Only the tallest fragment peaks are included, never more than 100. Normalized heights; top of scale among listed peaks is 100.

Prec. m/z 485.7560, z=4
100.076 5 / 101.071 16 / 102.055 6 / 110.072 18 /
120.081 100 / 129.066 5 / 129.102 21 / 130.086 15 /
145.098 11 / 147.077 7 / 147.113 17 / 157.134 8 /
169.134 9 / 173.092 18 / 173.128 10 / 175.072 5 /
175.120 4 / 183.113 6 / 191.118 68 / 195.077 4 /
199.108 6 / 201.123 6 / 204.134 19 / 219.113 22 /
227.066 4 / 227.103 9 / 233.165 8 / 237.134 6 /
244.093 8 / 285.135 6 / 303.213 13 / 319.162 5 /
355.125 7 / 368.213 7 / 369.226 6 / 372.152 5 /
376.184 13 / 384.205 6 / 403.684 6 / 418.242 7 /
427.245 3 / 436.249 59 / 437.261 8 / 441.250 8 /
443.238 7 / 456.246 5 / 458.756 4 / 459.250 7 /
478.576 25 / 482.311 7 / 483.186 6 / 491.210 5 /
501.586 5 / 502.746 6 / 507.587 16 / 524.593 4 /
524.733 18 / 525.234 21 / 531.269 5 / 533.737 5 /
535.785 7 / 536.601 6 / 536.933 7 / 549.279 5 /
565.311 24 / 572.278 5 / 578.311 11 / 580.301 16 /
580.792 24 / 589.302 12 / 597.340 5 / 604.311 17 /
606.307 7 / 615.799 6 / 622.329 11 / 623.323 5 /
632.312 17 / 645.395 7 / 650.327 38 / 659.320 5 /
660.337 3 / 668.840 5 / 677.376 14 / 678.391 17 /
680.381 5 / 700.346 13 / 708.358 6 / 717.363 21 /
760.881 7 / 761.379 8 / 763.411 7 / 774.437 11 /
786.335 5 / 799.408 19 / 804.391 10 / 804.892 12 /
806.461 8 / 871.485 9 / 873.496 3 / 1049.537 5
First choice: AFRSSTIQDQQLFDRK
How sure: 99%
Chemical formula: C84H134N26O27
Precursor mass error: +1.9 ppm
Bonds covered: 11 of 15
Protein: Actin-binding protein WASF1 (Wasf1, Q8R5H6)
Protein positions: 100-115
Residues whose order the peaks leave open: A1-F2, R3-S5, D9-Q10
Interpreted peaks: 147.11 is y1; 303.21 is y2; 418.24 is y3; 565.31 is y4; 678.39 is y5; 806.46 is y6; 1049.54 is y8; 589.30 is y9++; 219.11 is b2; 549.28 is b5; 650.33 is b6; 763.41 is b7; 129.10 is y1-H2O; 130.09 is y1-NH3; 458.76 is y7-H2O++; 459.25 is y7-NH3++; 580.30 is y9-H2O++; 580.79 is y9-NH3++; 531.27 is b5-H2O; 632.31 is b6-H2O; 191.12 is a2; 622.33 is a6; 372.15 is QDQ internal; 376.18 is LFD internal; 101.07 is Imm-Q; 120.08 is Imm-F

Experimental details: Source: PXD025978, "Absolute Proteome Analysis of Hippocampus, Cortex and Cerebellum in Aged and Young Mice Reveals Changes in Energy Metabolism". The sample analysed here came from Mus musculus. Experimental condition: strain: C57BL/10J; extract: SDS lysate, MED FASP LysC and trypsin digest. Enzyme: trypsin. Instrument: Q Exactive HF; fragmentation: HCD.